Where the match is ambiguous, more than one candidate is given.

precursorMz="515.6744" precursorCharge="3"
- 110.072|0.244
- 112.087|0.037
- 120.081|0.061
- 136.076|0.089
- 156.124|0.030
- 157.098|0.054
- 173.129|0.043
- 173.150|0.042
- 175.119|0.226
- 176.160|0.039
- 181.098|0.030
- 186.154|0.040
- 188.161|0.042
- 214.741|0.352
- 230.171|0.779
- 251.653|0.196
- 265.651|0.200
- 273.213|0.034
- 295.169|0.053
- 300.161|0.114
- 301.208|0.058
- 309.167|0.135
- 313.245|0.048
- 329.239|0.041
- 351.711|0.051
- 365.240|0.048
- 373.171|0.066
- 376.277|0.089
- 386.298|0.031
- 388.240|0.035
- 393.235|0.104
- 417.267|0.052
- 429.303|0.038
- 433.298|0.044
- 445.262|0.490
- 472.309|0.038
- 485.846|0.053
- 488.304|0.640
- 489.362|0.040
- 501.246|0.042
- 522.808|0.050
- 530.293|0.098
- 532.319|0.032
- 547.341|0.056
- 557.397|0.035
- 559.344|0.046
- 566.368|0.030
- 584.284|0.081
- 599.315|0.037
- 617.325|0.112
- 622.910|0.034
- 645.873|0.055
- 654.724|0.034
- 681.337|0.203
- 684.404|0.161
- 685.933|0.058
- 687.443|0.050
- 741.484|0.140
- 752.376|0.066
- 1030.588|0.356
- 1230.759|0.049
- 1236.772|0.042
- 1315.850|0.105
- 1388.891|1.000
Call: (+229.16)-ALK(+229.16)NLNGK(+229.16)
Conf.: 0.90
Monoisotopic mass: 1544.0018 Da
Mass error: -0.3 ppm
Order not fixed by the main ion series: K3-L5
Annotated peaks:
| m/z | ion |
|---|---|
| 376.28 | y1 +K(+229.16) |
| 433.30 | y2 +G |
| 547.34 | y3 +N |
| 566.37 | y6(2+) +K(+229.16)NL |
| 622.91 | y7(2+) +L |
| 301.21 | b1 +(+229.16)-A |
| 273.21 | a1 |
| 386.30 | a2 |
| 230.17 | whole tag |

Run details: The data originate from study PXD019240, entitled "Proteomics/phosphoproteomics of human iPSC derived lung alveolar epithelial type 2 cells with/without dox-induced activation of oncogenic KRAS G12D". Taxon: Homo sapiens. Conditions of this sample: strain: iPSC line with NKX2-1 GFP and SFTPC tdTomato reporters; material: iPSC-derived alveolar epithelial type 2 cells; genotype: doxycycline-inducible KRAS G12D in AAVS1; extract: whole proteome; tmt mix: doxycycline vs vehicle. The proteins underwent trypsin digestion. The experiment used Q Exactive HF-X as its mass spectrometer. The software merged each recognised isotope cluster into one peak at charge 1.